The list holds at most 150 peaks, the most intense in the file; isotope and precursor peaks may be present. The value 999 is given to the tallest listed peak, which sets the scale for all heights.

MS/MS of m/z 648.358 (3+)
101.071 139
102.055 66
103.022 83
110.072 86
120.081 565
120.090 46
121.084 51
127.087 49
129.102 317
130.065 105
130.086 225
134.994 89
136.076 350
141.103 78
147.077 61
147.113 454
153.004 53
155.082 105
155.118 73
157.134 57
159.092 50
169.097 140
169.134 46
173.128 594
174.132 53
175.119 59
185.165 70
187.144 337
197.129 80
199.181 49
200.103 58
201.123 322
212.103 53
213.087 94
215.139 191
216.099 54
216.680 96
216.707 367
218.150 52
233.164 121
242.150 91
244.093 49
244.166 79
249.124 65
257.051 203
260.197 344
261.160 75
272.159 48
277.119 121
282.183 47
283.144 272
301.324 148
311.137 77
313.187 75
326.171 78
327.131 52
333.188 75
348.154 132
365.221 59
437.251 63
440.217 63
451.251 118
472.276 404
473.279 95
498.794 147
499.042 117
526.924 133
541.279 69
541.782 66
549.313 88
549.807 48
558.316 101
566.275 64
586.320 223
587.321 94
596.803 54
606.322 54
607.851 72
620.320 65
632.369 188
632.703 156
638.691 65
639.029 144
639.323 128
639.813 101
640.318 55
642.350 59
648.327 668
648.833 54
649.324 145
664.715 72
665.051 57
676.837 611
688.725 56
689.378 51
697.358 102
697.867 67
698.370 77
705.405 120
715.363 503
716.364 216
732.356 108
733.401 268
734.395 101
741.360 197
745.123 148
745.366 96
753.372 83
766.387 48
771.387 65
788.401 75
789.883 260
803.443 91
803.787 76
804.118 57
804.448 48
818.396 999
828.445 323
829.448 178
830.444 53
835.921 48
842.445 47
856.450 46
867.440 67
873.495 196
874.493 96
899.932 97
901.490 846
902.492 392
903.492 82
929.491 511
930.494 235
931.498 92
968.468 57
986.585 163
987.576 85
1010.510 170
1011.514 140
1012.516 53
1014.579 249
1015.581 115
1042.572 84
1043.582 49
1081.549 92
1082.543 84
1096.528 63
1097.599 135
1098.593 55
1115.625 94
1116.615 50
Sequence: LFQRSTPAITLENPDIK
Probability correct: 99%
Formula: C87H143N23O27 | Backbone bonds with an ion: 10 of 16 | Species: Mus musculus | Residues the ladder does not order: L1-F2, Q3-T6, P7-A8, P14-D15
Fragment ions:
| m/z | ion |
|---|---|
| 901.49 | b8 |
| 120.08 | F immonium |
| 929.49 | y8 |
| 715.36 | y6 |
| 147.11 | y1 |
| 472.28 | y4 |
| 902.49 | b8 isotope |
| 260.20 | y2 |
| 828.45 | y7 |
| 129.10 | y1-H2O |
| 733.40 | b6 |
| 1014.58 | b9 |
| 930.49 | y8 isotope |
| 130.09 | y1-NH3 |
| 586.32 | y5 |
| 716.36 | y6 isotope |
| 873.50 | a8 |
| 829.45 | y7 isotope |
| 986.59 | a9 |
| 101.07 | Q immonium |
| 1097.60 | b10-H2O |
| 233.16 | a2 |
| 705.41 | a6 |
| 451.25 | b8++ |
| 1015.58 | b9 isotope |
| 697.36 | y6-H2O |
| 558.32 | b10++ |
| 874.49 | a8 isotope |
| 473.28 | y4 isotope |
| 587.32 | y5 isotope |
| 1115.63 | b10 |
| 931.50 | y8 2nd isotope |
| 549.31 | b10-H2O++ |
| 1042.57 | y9 |
| 903.49 | b8 2nd isotope |
| 326.17 | int PDI |
| 261.16 | b2 |
| 102.06 | E immonium |
| 440.22 | int NPDI |
| 642.35 | precursor-H2O+++ |
| 1098.59 | b10-H2O isotope |
| 830.44 | y7 2nd isotope |
| 327.13 | int NPD |
| 121.08 | F immonium isotope |
| 1043.58 | y9 isotope |
| 549.81 | b10-NH3++ |
| 282.18 | int PAI |

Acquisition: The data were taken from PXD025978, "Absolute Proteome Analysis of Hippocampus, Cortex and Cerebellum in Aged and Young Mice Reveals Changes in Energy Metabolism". Sample from Mus musculus. Conditions of this sample: strain: C57BL/10J; extract: SDS lysate, MED FASP LysC and trypsin digest. Proteins were proteolysed with trypsin. Instrument and fragmentation method: Q Exactive HF, HCD.